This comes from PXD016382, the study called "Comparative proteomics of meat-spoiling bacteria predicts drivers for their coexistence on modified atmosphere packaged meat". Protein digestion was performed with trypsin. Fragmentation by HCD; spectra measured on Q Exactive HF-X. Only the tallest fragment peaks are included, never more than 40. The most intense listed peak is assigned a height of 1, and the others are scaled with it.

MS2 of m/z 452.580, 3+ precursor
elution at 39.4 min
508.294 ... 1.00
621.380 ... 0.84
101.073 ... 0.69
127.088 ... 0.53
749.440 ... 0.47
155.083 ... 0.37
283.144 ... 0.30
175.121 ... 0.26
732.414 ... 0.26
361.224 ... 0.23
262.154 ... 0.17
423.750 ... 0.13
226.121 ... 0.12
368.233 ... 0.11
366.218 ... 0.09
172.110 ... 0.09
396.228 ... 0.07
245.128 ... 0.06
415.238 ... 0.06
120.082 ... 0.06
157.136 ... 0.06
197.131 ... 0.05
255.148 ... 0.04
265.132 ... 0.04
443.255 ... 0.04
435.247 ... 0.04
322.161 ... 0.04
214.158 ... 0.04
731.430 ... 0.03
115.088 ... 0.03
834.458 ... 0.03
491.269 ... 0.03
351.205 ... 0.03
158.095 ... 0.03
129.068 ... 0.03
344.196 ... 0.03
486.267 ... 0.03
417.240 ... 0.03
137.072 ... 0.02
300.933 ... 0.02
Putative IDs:
#1 AIAEHSMIQLSR (tentative, 40%)
#2 anything else (tentative, 60%)
Observed mass: 1354.718 Da
Matched peaks:
508.294 ... 1.00 = unassigned
621.380 ... 0.84 = unassigned
101.073 ... 0.69 = unassigned
127.088 ... 0.53 = unassigned
749.440 ... 0.47 = unassigned
155.083 ... 0.37 = unassigned
283.144 ... 0.30 = unassigned
175.121 ... 0.26 = y1
732.414 ... 0.26 = unassigned
361.224 ... 0.23 = unassigned
262.154 ... 0.17 = y2
423.750 ... 0.13 = unassigned
226.121 ... 0.12 = unassigned
368.233 ... 0.11 = unassigned
366.218 ... 0.09 = unassigned
172.110 ... 0.09 = unassigned
396.228 ... 0.07 = unassigned
245.128 ... 0.06 = y2-NH3
415.238 ... 0.06 = unassigned
120.082 ... 0.06 = unassigned
157.136 ... 0.06 = a2
197.131 ... 0.05 = unassigned
255.148 ... 0.04 = unassigned
265.132 ... 0.04 = unassigned
443.255 ... 0.04 = unassigned
435.247 ... 0.04 = unassigned
322.161 ... 0.04 = unassigned
214.158 ... 0.04 = unassigned
731.430 ... 0.03 = unassigned
115.088 ... 0.03 = unassigned
834.458 ... 0.03 = y7
491.269 ... 0.03 = unassigned
351.205 ... 0.03 = unassigned
158.095 ... 0.03 = y1-NH3
129.068 ... 0.03 = unassigned
344.196 ... 0.03 = unassigned
486.267 ... 0.03 = y8^2+
417.240 ... 0.03 = unassigned
137.072 ... 0.02 = unassigned
300.933 ... 0.02 = unassigned